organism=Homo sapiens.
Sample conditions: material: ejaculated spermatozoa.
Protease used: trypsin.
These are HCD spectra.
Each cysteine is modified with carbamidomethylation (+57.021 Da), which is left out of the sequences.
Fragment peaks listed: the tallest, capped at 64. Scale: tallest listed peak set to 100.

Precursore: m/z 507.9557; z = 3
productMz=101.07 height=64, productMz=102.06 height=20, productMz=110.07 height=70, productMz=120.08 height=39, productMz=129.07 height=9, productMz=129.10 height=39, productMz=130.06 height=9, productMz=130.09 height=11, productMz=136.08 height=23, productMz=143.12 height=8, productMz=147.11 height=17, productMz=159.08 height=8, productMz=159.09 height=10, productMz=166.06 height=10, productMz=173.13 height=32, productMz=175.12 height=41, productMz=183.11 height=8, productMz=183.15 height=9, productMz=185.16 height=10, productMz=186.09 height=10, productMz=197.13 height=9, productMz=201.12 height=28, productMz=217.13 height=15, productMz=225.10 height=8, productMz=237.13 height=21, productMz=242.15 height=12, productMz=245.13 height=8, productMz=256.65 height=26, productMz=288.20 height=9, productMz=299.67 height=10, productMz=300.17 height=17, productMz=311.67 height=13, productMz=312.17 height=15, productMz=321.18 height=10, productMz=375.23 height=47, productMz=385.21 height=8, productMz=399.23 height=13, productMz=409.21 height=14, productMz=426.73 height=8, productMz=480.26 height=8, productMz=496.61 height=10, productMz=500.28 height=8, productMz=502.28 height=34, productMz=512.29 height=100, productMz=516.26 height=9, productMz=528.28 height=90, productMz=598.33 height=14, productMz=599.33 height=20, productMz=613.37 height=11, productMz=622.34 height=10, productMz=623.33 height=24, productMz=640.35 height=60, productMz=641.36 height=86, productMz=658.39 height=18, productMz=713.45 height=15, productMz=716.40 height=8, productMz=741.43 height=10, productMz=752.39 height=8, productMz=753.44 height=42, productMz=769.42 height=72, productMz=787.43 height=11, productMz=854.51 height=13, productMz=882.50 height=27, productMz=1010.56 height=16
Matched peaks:
175.12,y(1) +R
288.20,y(2) +L
375.23,y(3) +S
512.29,y(4) +H
256.65,y(4)^2
640.35,y(5) +Q
753.44,y(6) +L
399.23,b(3) +RLE
528.28,b(4) +E
641.36,b(5) +L
321.18,b(5)^2
769.42,b(6) +Q
385.21,b(6)^2
882.50,b(7) +L
1010.56,b(8) +Q
622.34,y(5)-H2O
623.33,y(5)-NH3
311.67,y(5)-H2O^2
312.17,y(5)-NH3^2
752.39,b(6)-NH3
500.28,a(4)
613.37,a(5)
741.43,a(6)
854.51,a(7)
502.28,precursor-NH3^3
173.13,SL-CO internal
183.11,SL-H2O internal
201.12,SL internal
225.10,HS internal
242.15,LQ internal
101.07,imm Q
102.06,imm E
110.07,imm H
Suggested sequence: RLEELQLQHSLR
How sure: 99%
Modified residues: none | Molecular formula: C65H112N22O20 | Monoisotopic mass: 1520.8423 Da | Intensity explained: 71% | Bonds covered: 9 of 11 | Protein match: Outer dynein arm-docking complex subunit 3 (ODAD3, A5D8V7) | Neutral mass: 1520.845 Da | Order not shown by the fragments: R1-E3